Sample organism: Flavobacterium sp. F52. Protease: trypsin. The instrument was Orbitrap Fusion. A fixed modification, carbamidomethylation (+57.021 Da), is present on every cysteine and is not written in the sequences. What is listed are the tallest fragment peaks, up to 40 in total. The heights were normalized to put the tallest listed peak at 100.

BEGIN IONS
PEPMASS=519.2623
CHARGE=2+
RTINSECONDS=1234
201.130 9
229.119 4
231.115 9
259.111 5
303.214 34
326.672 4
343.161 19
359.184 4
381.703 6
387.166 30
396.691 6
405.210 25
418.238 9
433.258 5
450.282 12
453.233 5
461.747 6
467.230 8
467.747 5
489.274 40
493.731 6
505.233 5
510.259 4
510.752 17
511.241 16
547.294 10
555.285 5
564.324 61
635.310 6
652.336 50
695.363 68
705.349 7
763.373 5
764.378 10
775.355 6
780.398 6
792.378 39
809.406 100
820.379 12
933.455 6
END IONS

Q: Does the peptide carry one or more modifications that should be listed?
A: Nope.

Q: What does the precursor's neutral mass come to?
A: Mass (neutral) 1036.510 Da, computed as (m/z − 1.00728) × 2.

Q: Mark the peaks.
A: y2 (303.214); y3 (450.282); y4 (564.324); y5 (695.363); y6 (809.406); y6²⁺ (405.210); y7²⁺ (461.747); b2 (229.119); b3 (343.161); y3-NH3 (433.258); y4-NH3 (547.294); y6-NH3 (792.378); y6-NH3²⁺ (396.691); y7-NH3²⁺ (453.233); precursor-H2O²⁺ (510.259); precursor-NH3²⁺ (510.752)

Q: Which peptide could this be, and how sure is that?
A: DLNMNFKR (prob. 99%)

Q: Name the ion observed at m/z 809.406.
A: The peak at m/z 809.406 is assigned to y6, which represents the last 6 residues (NMNFKR), charge 1+.